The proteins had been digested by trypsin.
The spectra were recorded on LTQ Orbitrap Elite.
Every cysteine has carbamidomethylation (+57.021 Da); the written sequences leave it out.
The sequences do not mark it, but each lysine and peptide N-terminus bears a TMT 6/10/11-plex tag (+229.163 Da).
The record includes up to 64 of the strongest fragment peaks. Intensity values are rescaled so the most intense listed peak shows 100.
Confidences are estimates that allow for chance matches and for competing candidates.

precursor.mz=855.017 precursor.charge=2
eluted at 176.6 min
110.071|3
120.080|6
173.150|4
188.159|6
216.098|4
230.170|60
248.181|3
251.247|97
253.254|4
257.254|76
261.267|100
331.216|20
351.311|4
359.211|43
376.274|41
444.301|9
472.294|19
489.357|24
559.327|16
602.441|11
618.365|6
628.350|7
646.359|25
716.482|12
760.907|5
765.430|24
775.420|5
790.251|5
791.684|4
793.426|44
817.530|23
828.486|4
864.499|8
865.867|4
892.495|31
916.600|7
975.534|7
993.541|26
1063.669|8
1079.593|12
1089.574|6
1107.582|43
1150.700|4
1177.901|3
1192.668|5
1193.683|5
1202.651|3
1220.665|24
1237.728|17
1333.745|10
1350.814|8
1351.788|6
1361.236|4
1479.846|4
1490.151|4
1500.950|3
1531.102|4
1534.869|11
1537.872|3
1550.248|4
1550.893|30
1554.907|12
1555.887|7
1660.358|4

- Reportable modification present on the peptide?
  No modification to report.

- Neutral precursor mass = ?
  The expression (m/z − 1.00728) × 2 evaluates to 1708.019 Da.

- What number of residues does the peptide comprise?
  It has 11 residues.

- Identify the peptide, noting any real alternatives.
  EISSFVTNIIK 0.99

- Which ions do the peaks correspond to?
  immonium F = 120.080; int(TN) = 216.098; cleaved tag = 230.170; a1+ = 331.216; b1+ = 359.211; y1+ = 376.274; a2+ = 444.301; b2+ = 472.294; y2+ = 489.357; b3+ = 559.327; y3+ = 602.441; a4+ = 618.365; b4-H2O+ = 628.350; b4+ = 646.359; y4+ = 716.482; a5+ = 765.430; b5-H2O+ = 775.420; b5+ = 793.426; y5+ = 817.530; a6+ = 864.499; b6+ = 892.495; y6+ = 916.600; b7-H2O+ = 975.534; b7+ = 993.541; y7+ = 1063.669; a8+ = 1079.593; b8-H2O+ = 1089.574; b8+ = 1107.582; y8+ = 1150.700; a9+ = 1192.668; b9-H2O+ = 1202.651; b9+ = 1220.665; y9+ = 1237.728; b10+ = 1333.745; y10+ = 1350.814

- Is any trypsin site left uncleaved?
  No site was missed.

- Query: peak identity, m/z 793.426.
  It is b5+ at m/z 793.426: the first 5 residues (EISSF), charge 1+.